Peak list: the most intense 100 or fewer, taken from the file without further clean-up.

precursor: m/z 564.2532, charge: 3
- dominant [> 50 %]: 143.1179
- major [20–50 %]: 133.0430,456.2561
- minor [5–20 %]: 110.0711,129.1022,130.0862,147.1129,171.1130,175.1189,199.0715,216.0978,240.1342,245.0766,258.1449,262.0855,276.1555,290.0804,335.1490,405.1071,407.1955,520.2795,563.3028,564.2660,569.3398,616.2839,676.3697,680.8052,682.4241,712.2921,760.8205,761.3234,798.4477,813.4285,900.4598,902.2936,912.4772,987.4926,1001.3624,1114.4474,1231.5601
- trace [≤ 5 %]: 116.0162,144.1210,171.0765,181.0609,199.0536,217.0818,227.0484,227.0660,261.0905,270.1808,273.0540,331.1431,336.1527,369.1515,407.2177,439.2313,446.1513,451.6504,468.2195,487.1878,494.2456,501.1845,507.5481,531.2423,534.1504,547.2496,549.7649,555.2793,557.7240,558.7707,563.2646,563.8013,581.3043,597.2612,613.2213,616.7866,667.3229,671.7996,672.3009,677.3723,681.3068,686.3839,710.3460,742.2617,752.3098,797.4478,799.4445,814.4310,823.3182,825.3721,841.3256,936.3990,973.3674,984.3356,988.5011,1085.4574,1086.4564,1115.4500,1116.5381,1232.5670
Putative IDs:
* GIC[+57.0215]EDESSHGVIMEK | confident, 99%
Modifications: carbamidomethylation on C3 | Chemical formula: C68H111N19O27S2 | Precursor error: +2.3 ppm | Matched intensity: 64% | Protein: Paternally-expressed gene 3 protein (PEG3, Q9GZU2) | Protein's organism: Homo sapiens | Measured neutral mass: 1689.738 Da | Order not shown by the fragments: G1-I2, G10-V11
Identified fragments: imm. H at 110.0711; y1-H2O at 129.1022; y1-NH3 at 130.0862; imm. C(cam) at 133.0430; a2 at 143.1179; a2 13C at 144.1210; y1 at 147.1129; b2 at 171.1130; int ES-H2O at 199.0715; int ES at 217.0818; int ED-H2O at 227.0660; int ED at 245.0766; y2-H2O at 258.1449; int ME at 261.0905; int C[+57.0215]E-CO at 262.0855; int GVI at 270.1808; y2 at 276.1555; int C[+57.0215]E at 290.0804; b3 at 331.1431; int SSHG at 369.1515; int C[+57.0215]ED at 405.1071; y3 at 407.1955; y7^2+ at 407.2177; y9^2+ at 494.2456; y13^3+ at 507.5481; y4 at 520.2795; int C[+57.0215]EDE at 534.1504; y10-H2O^2+ at 549.7649; y10^2+ at 558.7707; y11^2+ at 616.2839; y11^2+ 13C at 616.7866; y12-H2O^2+ at 671.7996; y12-H2O^2+ 13C at 672.3009; y6 at 676.3697; y6 13C at 677.3723; y12^2+ at 680.8052; y12^2+ 13C at 681.3068; y13-NH3^2+ at 752.3098; y13^2+ at 760.8205; y13^2+ 13C at 761.3234; y7 at 813.4285; y7 13C at 814.4310; y8 at 900.4598; y9 at 987.4926; y9 13C at 988.5011; y10 at 1116.5381; y11 at 1231.5601; y11 13C at 1232.5670

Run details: Species: Homo sapiens. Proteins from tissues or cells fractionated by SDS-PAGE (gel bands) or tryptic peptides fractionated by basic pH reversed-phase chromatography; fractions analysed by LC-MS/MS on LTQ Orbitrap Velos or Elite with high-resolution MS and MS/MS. Conditions of this sample: clinical group: histologically normal; time: adult; material: testis; extract: basic reversed-phase peptide fractionation; method: basic reversed-phase fractionation, LTQ Orbitrap Elite; fraction: 16. Enzymatic digestion was performed using trypsin. Fragmentation was done with HCD.